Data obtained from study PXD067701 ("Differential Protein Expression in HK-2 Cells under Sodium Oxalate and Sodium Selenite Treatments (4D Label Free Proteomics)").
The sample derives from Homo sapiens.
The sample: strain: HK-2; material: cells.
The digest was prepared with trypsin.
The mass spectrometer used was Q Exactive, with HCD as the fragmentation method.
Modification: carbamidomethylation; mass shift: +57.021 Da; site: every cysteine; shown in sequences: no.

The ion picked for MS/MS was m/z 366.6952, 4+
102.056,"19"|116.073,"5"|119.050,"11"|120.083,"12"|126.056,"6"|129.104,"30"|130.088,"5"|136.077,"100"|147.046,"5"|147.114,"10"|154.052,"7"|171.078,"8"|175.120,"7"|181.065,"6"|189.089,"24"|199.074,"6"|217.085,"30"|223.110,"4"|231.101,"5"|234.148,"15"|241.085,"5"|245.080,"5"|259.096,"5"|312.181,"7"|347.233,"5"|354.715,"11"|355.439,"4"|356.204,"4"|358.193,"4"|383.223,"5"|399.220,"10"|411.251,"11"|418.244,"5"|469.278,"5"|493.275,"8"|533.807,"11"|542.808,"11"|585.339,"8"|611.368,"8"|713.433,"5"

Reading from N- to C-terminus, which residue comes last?
Lysine, i.e. K.

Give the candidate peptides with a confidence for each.
YSEEELKTHISK (very high)

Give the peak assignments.
102.056 is immonium E, 129.104 is y1-18, 130.088 is y1-17, 136.077 is immonium Y, 147.114 is y1, 223.110 is a2, 234.148 is y2, 347.233 is y3, 469.278 is y8-18^2, 533.807 is y9-18^2, 542.808 is y9^2, 585.339 is y5, 713.433 is y6

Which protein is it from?
X-ray repair cross-complementing protein 6 (XRCC6, P12956), residues 559 to 570.

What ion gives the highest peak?
m/z 136.077 = immonium Y; the immonium ion of tyrosine.

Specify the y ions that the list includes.
y1, y2, y3, y5, y6 and y9.

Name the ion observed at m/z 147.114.
Ion: y1. m/z: 147.114. Corresponds to the last residue (K), charge 1+.